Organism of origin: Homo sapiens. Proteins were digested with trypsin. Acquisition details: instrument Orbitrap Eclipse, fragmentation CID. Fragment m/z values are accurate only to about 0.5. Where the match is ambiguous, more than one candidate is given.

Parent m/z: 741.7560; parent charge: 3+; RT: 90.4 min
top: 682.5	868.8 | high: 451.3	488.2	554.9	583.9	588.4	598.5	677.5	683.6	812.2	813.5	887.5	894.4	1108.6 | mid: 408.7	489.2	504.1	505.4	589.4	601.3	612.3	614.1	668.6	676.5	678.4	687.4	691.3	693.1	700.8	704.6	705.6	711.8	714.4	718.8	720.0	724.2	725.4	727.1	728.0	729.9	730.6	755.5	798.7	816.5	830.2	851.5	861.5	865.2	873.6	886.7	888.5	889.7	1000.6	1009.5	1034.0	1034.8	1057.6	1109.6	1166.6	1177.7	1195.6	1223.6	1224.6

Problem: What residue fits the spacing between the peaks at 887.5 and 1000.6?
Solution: Gap 113.1: leucine or isoleucine (L/I), residue mass 113.1.

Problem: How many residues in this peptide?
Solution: 18 residues in total.

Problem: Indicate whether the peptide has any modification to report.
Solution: Yes, record a TMTpro tag on the N-terminus.

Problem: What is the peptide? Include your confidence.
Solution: [TMTpro]-LAVVEALGPMSHLLPSER - very high

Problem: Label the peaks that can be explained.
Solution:
* 488.2 = y4
* 601.3 = y5
* 714.4 = y6
* 851.5 = y7
* 1166.6 = y10
* 583.9 = y10^2
* 1223.6 = y11
* 612.3 = y11^2
* 704.6 = y13^2
* 588.4 = b3
* 687.4 = b4
* 816.5 = b5
* 887.5 = b6
* 1000.6 = b7
* 1057.6 = b8
* 755.5 = b12^2
* 812.2 = b13^2
* 868.8 = b14^2
* 489.2 = y4 M+1
* 888.5 = b6 M+1
* 1224.6 = y11 M+1

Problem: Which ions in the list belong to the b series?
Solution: b3, b4, b5, b6, b7, b8, b12, b13 and b14.

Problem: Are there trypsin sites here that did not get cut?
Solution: The peptide contains none.

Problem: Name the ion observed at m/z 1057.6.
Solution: Identity of m/z 1057.6: b8 - the first 8 residues (LAVVEALG), charge 1+.